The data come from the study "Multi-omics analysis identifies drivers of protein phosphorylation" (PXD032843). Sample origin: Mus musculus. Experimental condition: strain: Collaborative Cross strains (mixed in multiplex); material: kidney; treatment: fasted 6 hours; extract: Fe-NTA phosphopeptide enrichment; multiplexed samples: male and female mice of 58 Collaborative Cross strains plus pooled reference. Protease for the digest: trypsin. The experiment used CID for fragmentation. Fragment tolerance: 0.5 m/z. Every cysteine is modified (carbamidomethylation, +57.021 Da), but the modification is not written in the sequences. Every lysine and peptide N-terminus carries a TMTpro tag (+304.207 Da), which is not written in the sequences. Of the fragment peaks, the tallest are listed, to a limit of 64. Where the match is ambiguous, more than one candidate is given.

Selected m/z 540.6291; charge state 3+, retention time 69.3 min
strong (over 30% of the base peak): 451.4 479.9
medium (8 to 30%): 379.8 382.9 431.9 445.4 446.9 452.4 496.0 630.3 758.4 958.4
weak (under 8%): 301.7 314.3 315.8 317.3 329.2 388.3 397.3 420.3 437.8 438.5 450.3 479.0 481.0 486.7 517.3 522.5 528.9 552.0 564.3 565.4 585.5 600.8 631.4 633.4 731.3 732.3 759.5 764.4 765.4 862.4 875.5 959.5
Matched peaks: 379.8 b4²⁺ | 382.9 y4-H3PO4²⁺ | 420.3 b1 | 431.9 y4²⁺ | 445.4 b5²⁺ | 446.9 y5-H3PO4²⁺ | 451.4 y1 | 452.4 y1 M+1 | 479.9 b6-H3PO4²⁺ | 496.0 y5²⁺ | 517.3 b2 | 564.3 y2 | 565.4 y2 M+1 | 630.3 b3 | 631.4 b3 M+1 | 633.4 y3-H3PO4 | 731.3 y3 | 732.3 y3 M+1 | 758.4 b4 | 759.5 b4 M+1 | 764.4 y4-H3PO4 | 765.4 y4-H3PO4 M+1 | 862.4 y4 | 958.4 b6-H3PO4 | 959.5 b6-H3PO4 M+1
Leading candidate: DPIQMS(+79.97)LK
Probability correct: 0.99
Mods: phosphorylation on S6
Elemental formula: C56[13C]14H121N12[15N]4O22PS
Calculated mass: 1618.8651 Da
Mass error: +0.2 ppm
Species: Mus musculus